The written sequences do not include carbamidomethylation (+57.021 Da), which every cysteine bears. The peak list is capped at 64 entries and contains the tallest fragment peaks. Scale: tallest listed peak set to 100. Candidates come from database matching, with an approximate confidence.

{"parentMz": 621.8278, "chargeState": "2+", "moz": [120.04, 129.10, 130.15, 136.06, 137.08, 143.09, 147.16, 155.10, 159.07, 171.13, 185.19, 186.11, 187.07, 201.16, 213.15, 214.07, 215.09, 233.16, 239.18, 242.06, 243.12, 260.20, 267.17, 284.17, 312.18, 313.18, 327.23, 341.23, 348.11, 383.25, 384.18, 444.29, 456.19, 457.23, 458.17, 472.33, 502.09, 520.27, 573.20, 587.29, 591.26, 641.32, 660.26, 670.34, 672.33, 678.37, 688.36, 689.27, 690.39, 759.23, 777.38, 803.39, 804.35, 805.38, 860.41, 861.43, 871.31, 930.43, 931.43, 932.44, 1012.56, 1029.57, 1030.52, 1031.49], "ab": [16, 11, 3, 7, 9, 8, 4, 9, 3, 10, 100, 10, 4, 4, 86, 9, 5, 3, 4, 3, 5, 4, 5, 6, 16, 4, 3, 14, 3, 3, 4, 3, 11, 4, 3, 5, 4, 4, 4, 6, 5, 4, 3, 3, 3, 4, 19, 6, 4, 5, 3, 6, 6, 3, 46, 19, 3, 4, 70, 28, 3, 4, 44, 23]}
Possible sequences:
* VLVAGDTMDSVK[+8.0142] 99%
PTMs: a heavy SILAC label on K12
Elemental formula: C46[13C]6H91N11[15N]2O19S
Monoisotopic mass: 1241.6417 Da
Mass error: -0.5 ppm
Source protein: AP-2 complex subunit alpha-2 (AP2A2, O94973)
Taxon: Homo sapiens
Precursor neutral mass: 1241.641 Da
Residues whose order the peaks leave open: V1-L2, S10-V11
Fragment annotation:
- y1, 155.10
- y3, 341.23
- y4, 456.19
- y5, 587.29
- y6, 688.36
- y7, 803.39
- y8, 860.41
- y9, 931.43
- y10, 1030.52
- b2, 213.15
- b3, 312.18
- b4, 383.25
- y1-H2O, 137.08
- y6-H2O, 670.34
- y10-H2O, 1012.56
- a2, 185.19
- a3, 284.17
- y4 13C, 457.23
- y6 13C, 689.27
- y8 13C, 861.43
- y9 13C, 932.44
- y10 13C, 1031.49

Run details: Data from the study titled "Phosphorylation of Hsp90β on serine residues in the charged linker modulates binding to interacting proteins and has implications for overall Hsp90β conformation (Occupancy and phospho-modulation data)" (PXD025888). The analysed material came from Homo sapiens. Tandem mass spectra were obtained on Orbitrap Fusion. Fragment masses are of low resolution, good to about 0.5 m/z.